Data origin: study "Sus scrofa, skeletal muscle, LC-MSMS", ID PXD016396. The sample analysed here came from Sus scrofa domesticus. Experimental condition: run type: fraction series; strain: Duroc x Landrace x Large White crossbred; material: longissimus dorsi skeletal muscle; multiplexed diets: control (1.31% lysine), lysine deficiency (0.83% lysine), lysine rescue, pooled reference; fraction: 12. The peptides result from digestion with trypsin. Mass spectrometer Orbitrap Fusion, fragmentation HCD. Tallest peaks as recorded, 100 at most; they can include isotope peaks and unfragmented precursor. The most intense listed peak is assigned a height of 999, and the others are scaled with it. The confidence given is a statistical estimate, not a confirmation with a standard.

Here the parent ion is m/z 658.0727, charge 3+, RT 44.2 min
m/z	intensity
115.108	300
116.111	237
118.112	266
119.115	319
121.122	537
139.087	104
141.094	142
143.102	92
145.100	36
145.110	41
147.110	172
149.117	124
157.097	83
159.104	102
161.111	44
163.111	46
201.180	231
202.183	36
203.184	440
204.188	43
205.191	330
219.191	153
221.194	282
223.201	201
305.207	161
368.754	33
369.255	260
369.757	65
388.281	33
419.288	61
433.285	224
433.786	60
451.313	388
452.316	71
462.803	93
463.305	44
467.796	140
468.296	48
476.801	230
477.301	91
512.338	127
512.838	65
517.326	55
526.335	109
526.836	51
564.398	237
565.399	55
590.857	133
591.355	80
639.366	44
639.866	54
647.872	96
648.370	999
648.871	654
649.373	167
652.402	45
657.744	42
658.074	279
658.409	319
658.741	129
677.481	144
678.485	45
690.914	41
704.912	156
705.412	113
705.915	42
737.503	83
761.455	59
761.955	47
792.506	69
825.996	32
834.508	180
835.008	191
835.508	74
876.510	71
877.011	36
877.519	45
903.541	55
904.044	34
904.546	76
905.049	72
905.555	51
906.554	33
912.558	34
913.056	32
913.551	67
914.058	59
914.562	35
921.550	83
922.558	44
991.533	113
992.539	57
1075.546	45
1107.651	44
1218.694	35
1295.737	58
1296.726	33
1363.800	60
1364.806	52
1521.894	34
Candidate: [+304.2054]-K[+304.2054]QSVEDILK[+304.2054]
Chance of being right: 99%
Not ruled out: none in contention
Elemental formula: C67[13C]21H154N21[15N]3O25
Calculated monoisotopic mass: 1971.2133 Da
Error: -8.6 ppm
Intensity explained: 61%
Backbone bonds with an ion: 8 of 8
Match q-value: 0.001
Order not fixed by the main ion series: none
Fragment assignments: 115.108 (tag reporter), 116.111 (tag reporter), 118.112 (tag reporter), 119.115 (tag reporter), 121.122 (tag reporter), 369.255 (b1²⁺), 369.757 (b1²⁺ 13C), 433.285 (b2²⁺), 433.786 (b2²⁺ 13C), 451.313 (y1), 452.316 (y1 13C), 467.796 (b3-H2O²⁺), 468.296 (b3-H2O²⁺ 13C), 476.801 (b3²⁺), 477.301 (b3²⁺ 13C), 517.326 (b4-H2O²⁺), 526.335 (b4²⁺), 526.836 (b4²⁺ 13C), 564.398 (y2), 565.399 (y2 13C), 590.857 (b5²⁺), 591.355 (b5²⁺ 13C), 639.366 (b6-H2O²⁺), 639.866 (b6-NH3²⁺), 648.370 (b6²⁺), 648.871 (b6²⁺ 13C), 649.373 (b6²⁺ 13C2), 652.402 (p-NH3³⁺), 658.074 (p³⁺), 658.409 (p³⁺ 13C), 658.741 (p³⁺ 13C2), 677.481 (y3), 678.485 (y3 13C), 704.912 (b7²⁺), 705.412 (b7²⁺ 13C), 705.915 (b7²⁺ 13C2), 737.503 (b1), 761.455 (b8²⁺), 761.955 (b8²⁺ 13C), 792.506 (y4), 903.541 (y5-H2O), 921.550 (y5), 922.558 (y5 13C), 1107.651 (y7), 1218.694 (y8-NH3), 1295.737 (b6), 1521.894 (b8)